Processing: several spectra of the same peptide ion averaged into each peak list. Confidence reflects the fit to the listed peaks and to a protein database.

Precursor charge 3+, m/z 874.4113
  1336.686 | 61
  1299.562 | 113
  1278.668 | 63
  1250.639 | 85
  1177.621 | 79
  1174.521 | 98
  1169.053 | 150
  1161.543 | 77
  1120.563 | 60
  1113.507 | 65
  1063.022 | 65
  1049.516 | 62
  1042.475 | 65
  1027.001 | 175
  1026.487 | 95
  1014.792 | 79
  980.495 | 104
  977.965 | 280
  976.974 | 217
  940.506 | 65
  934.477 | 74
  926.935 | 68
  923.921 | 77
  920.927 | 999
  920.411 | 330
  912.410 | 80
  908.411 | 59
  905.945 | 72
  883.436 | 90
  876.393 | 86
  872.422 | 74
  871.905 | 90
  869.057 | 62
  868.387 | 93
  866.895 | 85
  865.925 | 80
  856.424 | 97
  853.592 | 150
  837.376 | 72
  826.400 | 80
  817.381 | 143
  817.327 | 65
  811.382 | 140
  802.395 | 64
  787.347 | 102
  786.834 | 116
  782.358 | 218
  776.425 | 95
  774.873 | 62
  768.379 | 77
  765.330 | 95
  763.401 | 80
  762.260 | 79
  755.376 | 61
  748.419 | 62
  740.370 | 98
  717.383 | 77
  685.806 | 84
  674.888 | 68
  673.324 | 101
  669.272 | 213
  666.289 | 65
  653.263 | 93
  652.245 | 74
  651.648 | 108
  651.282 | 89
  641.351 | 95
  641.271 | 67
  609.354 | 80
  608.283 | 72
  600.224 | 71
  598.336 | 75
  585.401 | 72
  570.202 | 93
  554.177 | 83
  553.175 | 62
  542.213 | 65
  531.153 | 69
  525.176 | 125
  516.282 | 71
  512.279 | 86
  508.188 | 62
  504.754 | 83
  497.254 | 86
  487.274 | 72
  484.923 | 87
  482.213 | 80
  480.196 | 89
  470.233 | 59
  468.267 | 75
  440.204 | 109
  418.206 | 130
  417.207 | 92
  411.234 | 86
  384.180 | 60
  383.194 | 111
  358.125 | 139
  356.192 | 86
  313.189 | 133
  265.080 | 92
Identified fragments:
- 417.21: y4+
- 470.23: PGLMA internal
- 542.21: a6+
- 553.18: b6-NH3+
- 570.20: b6+
- 641.27: y13-H2O++
- 651.28: b7-H2O+
- 652.25: b7-NH3+
- 669.27: b7+
- 685.81: y14++
- 740.37: y7+
- 765.33: b8-NH3+
- 782.36: b8+
- 786.83: y16++
- 787.35: y16++ isotope
- 868.39: precursor-H2O+++
- 871.91: y18++
- 920.41: y19++
- 976.97: y20++
- 1026.49: y21++
- 1027.00: y21++ isotope
- 1042.48: y10+
- 1049.52: b11+
- 1113.51: y11+
- 1299.56: y13+
Sequence: GDNPDAVIPGLMAAGEAAC[+57.0215]ASVHGANR (fairly confident)
Modified residues: carbamidomethylation on C19; Formula: C107H173N35O38S2; Intensity explained: 27%; Cleavages seen: 11 of 26

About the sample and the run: Species: Zea mays. Fragmentation was carried out by CID.